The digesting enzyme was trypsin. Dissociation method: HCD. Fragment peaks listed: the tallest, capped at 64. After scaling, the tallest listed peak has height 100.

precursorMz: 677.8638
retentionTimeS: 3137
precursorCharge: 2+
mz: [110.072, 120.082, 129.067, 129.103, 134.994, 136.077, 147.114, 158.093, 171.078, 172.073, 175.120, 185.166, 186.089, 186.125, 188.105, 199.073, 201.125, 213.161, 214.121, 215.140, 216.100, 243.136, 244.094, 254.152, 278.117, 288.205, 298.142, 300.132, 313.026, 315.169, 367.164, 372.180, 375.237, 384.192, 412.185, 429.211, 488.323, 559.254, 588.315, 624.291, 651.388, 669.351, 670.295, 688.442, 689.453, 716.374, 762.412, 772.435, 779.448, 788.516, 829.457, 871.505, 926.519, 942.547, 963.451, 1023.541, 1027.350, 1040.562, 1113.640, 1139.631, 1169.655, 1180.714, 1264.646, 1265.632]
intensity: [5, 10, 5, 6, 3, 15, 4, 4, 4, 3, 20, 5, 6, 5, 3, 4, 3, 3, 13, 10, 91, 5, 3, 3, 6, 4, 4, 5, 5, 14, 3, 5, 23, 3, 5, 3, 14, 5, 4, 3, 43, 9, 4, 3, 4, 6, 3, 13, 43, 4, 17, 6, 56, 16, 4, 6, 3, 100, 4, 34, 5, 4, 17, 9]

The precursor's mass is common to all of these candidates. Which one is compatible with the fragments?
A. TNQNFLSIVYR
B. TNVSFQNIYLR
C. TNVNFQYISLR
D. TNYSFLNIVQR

Chosen: C (TNVNFQYISLR).

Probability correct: 0.99
Ions assigned: 120.082 [Imm-F] | 136.077 [Imm-Y] | 158.093 [y1-NH3] | 175.120 [y1] | 186.125 [int(NV-CO)] | 188.105 [a2] | 199.073 [b2-NH3] | 201.125 [int(IS)] | 214.121 [int(NV)] | 216.100 [b2] | 288.205 [y2] | 298.142 [b3-NH3] | 315.169 [b3] | 375.237 [y3] | 412.185 [b4-NH3] | 429.211 [b4] | 488.323 [y4] | 559.254 [b5-NH3] | 651.388 [y5] | 669.351 [prec-NH3++] | 779.448 [y6] | 926.519 [y7] | 1023.541 [y8-NH3] | 1040.562 [y8] | 1139.631 [y9]